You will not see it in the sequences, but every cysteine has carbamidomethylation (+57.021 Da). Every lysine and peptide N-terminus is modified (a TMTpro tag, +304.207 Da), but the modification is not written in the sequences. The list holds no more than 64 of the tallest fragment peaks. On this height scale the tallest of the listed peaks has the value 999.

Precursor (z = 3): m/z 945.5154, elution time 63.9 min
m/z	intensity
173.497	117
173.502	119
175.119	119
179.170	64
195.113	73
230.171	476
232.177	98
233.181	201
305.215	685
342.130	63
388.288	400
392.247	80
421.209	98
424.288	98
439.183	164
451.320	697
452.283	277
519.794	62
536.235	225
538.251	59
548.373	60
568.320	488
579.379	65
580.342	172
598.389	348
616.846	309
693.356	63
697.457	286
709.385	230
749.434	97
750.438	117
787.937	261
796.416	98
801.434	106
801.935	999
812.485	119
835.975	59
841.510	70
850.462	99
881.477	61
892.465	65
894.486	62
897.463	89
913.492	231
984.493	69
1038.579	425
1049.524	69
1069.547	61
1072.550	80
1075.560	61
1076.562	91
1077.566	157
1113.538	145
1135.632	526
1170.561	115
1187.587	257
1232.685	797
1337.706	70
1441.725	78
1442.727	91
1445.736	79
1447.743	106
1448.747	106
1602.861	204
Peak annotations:
- b9++, 801.935
- y8+, 1232.685
- y1+, 451.320
- cleaved tag, 305.215
- y7+, 1135.632
- y7++, 568.320
- y6+, 1038.579
- y2+, 598.389
- y8++, 616.846
- y3+, 697.457
- b1+, 452.283
- b3+, 709.385
- int. PPPED, 536.235
- b9+, 1602.861
- b2+, 580.342
- int. PPED, 439.183
- b7+, 1113.538
- y4+, 812.485
- b8+, 1170.561
- b10++, 850.462
- int. PPPE, 421.209
- b4+, 796.416
- a1+, 424.288
- b5+, 897.463
- int. PP, 195.113
- b6+, 984.493
- int. PED, 342.130
- y6++, 519.794
- b14++, 1069.547
- int. PPEDV, 538.251
Candidate peptides: {"FQESTSEGKPPPEDVFK": "very high"}
Molecular formula: C110[13C]21H203N23[15N]6O39 | Monoisotopic mass: 2833.5320 Da | Precursor error: -2.7 ppm | Cleavages seen: 15 of 16 | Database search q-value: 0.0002 | Protein's organism: Rattus norvegicus | Measured neutral mass: 2833.524 Da

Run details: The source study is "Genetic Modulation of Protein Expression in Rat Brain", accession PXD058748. The sample was taken from Rattus norvegicus. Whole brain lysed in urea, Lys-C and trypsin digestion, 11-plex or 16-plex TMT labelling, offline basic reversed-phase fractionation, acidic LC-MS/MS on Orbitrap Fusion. Conditions of this sample: material: whole brain. Protease used: trypsin. Mass spectrometer Orbitrap Fusion, fragmentation HCD.